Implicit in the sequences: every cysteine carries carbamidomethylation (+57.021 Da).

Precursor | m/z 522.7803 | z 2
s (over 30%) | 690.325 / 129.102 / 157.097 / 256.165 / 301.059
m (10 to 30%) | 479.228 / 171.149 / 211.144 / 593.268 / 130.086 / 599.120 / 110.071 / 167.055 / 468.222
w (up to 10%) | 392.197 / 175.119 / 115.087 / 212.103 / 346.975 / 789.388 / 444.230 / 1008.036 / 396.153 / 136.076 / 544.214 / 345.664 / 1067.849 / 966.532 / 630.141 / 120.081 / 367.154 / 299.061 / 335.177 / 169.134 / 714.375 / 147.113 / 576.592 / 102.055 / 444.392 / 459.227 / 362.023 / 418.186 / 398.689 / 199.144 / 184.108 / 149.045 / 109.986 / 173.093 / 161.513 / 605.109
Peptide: GVVVPNSGGMK (firm, 99%)
Modified residues: none; Molecular formula: C44H77N13O14S; Theoretical neutral mass: 1043.5434 Da; Error: +2.6 ppm; Explained intensity: 64%; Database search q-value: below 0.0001; Protein: UPF0597 protein FUT82_11560 (FUT82_11560, A0A0B7GYP6); Protein positions: 62-72; Neutral mass: 1043.546 Da
Assigned peaks: 147.113 y1 +K, 335.177 y3 +GM, 392.197 y4 +G, 479.228 y5 +S, 593.268 y6 +N, 690.325 y7 +P, 345.664 y7(2+), 789.388 y8 +V, 157.097 b2 +GV, 256.165 b3 +V, 130.086 y1-NH3, 129.102 a2, 171.149 int. VV-CO, 184.108 int. PN-CO, 199.144 int. VV, 212.103 int. PN, 544.214 int. PNSGGM

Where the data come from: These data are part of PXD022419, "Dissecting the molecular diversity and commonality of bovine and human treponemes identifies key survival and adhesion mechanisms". The protein sample was treated with trypsin for digestion. Measured on Q Exactive.